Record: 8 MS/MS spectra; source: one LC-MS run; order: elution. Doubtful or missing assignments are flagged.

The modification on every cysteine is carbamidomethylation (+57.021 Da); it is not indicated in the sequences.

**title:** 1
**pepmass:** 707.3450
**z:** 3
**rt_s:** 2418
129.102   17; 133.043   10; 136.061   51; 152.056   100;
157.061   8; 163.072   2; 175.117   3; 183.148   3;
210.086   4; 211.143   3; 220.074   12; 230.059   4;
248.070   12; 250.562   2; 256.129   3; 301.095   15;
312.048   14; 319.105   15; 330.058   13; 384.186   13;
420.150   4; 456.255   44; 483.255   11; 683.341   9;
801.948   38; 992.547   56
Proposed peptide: CSATPSAQVKPIVSAS[+79.9663]PPSR, probability 0.60; else CSATPSAQVKPIVS[+79.9663]ASPPSR, probability 0.25
Positional isomers that this scan does not fully resolve.
Fragment assignments, taking the likeliest candidate: a1 = 133.043, y1 = 175.117, int PI-CO = 183.148, int PI = 211.143, a2 = 220.074, b2-H2O = 230.059, b2 = 248.070, int PSA = 256.129, b3-H2O = 301.095, b3 = 319.105, int PSAQ = 384.186, b4 = 420.150, y4 = 456.255, int PSAQV = 483.255, y7-H3PO4 = 683.341, y16-H3PO4++ = 801.948, y10-H3PO4 = 992.547

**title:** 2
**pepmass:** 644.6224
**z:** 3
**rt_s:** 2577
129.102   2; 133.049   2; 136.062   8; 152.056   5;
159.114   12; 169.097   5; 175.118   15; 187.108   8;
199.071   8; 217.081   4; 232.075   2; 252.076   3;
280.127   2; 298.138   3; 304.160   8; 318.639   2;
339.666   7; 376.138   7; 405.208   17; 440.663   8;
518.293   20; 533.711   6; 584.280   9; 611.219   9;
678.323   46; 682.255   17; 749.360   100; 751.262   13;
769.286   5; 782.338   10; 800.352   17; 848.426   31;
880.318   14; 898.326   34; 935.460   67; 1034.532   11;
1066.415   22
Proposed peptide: KGS[+79.9663]SGNASEVSVACLTER, probability 0.50; else KGSS[+79.9663]GNASEVSVACLTER, probability 0.50
Positional isomers that this scan does not fully resolve.
Fragment assignments, taking the likeliest candidate: int VS-CO = 159.114, b2-NH3 = 169.097, y1 = 175.118, int VS = 187.108, int SE-H2O = 199.071, int SE = 217.081, int AC = 232.075, y2 = 304.160, y5++ = 339.666, b8-H2O++ = 376.138, y3 = 405.208, b9-H2O++ = 440.663, y4 = 518.293, b11-H2O++ = 533.711, b7-H3PO4 = 584.280, b6 = 611.219, y5 = 678.323, b7 = 682.255, y6 = 749.360, b8 = 769.286, b9-H3PO4 = 800.352, y7 = 848.426, b9-H2O = 880.318, b9 = 898.326, y8 = 935.460, y9 = 1034.532, b11-H2O = 1066.415

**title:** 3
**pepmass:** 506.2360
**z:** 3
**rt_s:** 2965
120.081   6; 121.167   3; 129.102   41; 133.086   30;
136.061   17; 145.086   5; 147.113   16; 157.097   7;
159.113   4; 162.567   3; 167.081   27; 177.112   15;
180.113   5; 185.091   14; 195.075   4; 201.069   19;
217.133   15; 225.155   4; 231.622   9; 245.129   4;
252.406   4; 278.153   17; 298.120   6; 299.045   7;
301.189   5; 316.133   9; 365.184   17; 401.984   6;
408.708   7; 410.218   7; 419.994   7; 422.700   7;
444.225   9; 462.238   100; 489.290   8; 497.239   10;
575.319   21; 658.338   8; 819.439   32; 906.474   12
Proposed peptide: MS[+79.9663]PSKSPFLPSMK, probability 0.98
Fragment assignments: Imm-F = 120.081, y1-H2O = 129.102, y1 = 147.113, int PS-CO = 157.097, int PS-H2O = 167.081, int PS = 185.091, b2-H3PO4 = 201.069, int PF-CO = 217.133, y4++ = 231.622, int PF = 245.129, y2 = 278.153, b3-H3PO4 = 298.120, b2 = 299.045, int PSM = 316.133, y3 = 365.184, b8-H3PO4++ = 422.700, y4-H2O = 444.225, y4 = 462.238, y5 = 575.319, y7 = 819.439, y8 = 906.474

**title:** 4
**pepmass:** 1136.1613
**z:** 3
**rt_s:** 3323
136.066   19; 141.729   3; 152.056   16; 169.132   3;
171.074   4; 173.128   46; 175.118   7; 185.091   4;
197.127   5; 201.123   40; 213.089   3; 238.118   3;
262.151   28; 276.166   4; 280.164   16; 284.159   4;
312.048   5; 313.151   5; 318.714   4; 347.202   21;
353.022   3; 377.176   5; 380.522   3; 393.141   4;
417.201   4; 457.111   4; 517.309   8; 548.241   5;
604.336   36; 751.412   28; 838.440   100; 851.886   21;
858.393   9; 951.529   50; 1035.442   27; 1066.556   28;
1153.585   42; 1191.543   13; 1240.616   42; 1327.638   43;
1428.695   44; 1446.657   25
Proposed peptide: SLTDPS[+79.9663]QESHTEAISDAETSSSDISFSGIATR, probability 0.30; else SLTDPSQESHTEAIS[+79.9663]DAETSSSDISFSGIATR, probability 0.30; else SLTDPSQES[+79.9663]HTEAISDAETSSSDISFSGIATR, probability 0.25; else SLTDPSQESHT[+79.9663]EAISDAETSSSDISFSGIATR, probability 0.15
Positional isomers that this scan does not fully resolve.
Fragment assignments, taking the likeliest candidate: a2 = 173.128, y1 = 175.118, int DP-CO = 185.091, b2 = 201.123, int DP = 213.089, y2 = 276.166, b3-H2O = 284.159, y3 = 347.202, b4 = 417.201, y5 = 517.309, y6 = 604.336, y7 = 751.412, y8 = 838.440, y9 = 951.529, y10 = 1066.556, y11 = 1153.585, y23++ = 1191.543, y12 = 1240.616, y13 = 1327.638, y14 = 1428.695, y28-H3PO4++ = 1446.657

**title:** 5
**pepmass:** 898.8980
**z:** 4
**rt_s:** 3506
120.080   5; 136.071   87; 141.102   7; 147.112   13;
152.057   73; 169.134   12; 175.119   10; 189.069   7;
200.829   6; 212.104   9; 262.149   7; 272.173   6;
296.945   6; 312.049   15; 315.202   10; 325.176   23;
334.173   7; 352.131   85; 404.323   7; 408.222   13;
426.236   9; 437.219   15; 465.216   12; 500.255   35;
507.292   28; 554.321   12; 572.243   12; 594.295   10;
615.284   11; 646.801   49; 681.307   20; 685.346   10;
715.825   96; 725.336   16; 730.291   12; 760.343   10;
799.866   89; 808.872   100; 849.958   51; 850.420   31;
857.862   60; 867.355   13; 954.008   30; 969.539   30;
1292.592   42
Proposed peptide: MGYLPVQTVLEGDNMETPASS[+79.9663]PQLSHDDTHSR, probability 0.90
Fragment assignments: y1 = 175.119, b2 = 189.069, y2 = 262.149, int GYL = 334.173, b3 = 352.131, int PVQT = 426.236, a4 = 437.219, b4 = 465.216, y4 = 500.255, y15+++ = 572.243, y5 = 615.284, y11++ = 646.801, y12-H3PO4++ = 681.307, y14-H3PO4++ = 760.343, y15-H3PO4++ = 808.872, y15++ = 857.862, y11 = 1292.592

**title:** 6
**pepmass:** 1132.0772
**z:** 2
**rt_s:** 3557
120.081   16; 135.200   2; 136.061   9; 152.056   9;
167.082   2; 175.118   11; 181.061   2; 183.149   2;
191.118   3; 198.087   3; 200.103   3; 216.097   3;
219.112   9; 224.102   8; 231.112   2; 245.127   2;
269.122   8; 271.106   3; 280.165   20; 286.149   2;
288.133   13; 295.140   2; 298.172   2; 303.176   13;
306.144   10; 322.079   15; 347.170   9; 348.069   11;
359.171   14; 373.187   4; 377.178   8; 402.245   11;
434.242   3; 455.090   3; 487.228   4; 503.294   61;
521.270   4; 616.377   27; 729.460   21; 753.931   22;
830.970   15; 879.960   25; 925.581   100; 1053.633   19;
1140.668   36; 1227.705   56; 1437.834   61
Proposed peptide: FAQSAPGS[+79.9663]PLSSQPVLITVQR, probability 0.99
Fragment assignments: Imm-F = 120.081, y1 = 175.118, a2 = 191.118, int QS-H2O = 198.087, int AQ = 200.103, int QS = 216.097, b2 = 219.112, y2-NH3 = 286.149, y2 = 303.176, int PGS[+79.9663] = 322.079, b3 = 347.170, y3 = 402.245, b5-H2O = 487.228, y4 = 503.294, y5 = 616.377, y6 = 729.460, y14-H3PO4++ = 753.931, y16-H3PO4++ = 830.970, y16++ = 879.960, y8 = 925.581, y9 = 1053.633, y10 = 1140.668, y11 = 1227.705, y13 = 1437.834

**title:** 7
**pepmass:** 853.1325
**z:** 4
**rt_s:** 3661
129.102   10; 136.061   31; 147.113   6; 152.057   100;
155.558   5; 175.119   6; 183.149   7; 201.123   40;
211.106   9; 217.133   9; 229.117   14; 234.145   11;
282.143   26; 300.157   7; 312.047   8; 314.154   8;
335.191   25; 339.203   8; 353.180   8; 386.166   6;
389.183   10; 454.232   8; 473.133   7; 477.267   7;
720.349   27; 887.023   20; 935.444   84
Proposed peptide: EVAATEEDVTRLPS[+79.9663]PTS[+79.9663]PFSSLSQDQAATSK, probability 0.35; else EVAATEEDVTRLPS[+79.9663]PTSPFS[+79.9663]SLSQDQAATSK, probability 0.10; else EVAATEEDVTRLPSPTS[+79.9663]PFS[+79.9663]SLSQDQAATSK, probability 0.10
Positional isomers that this scan does not fully resolve.
Fragment assignments, taking the likeliest candidate: y1-H2O = 129.102, y1 = 147.113, a2 = 201.123, b2-H2O = 211.106, b2 = 229.117, y2 = 234.145, b3-H2O = 282.143, b3 = 300.157, y3 = 335.191, b4-H2O = 353.180, int DQAA = 386.166, b5-H2O = 454.232, y5 = 477.267, y7 = 720.349, y9 = 935.444

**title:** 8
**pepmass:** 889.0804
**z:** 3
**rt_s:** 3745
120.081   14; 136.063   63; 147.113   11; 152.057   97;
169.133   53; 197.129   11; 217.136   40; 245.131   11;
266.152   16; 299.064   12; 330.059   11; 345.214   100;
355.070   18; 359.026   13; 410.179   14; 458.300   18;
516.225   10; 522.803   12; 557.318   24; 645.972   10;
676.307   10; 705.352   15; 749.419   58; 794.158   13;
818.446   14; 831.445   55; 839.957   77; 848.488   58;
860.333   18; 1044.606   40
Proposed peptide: LMETSMGFSSNAPTS[+79.9663]PVVYQLPTK, probability 0.85
Fragment assignments: Imm-F = 120.081, y1 = 147.113, int PV-CO = 169.133, int PV = 197.129, a2 = 217.136, b2 = 245.131, y3 = 345.214, y4 = 458.300, y9++ = 522.803, y10-H3PO4++ = 557.318, y12++ = 705.352, y6 = 749.419, y7-NH3 = 831.445, y7 = 848.488, y9 = 1044.606

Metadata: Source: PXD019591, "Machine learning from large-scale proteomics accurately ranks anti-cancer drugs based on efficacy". The sample material stems from Homo sapiens. Sample details: material: cancer cell line. Proteins were subjected to digestion with trypsin. Which instrument? Q Exactive Plus.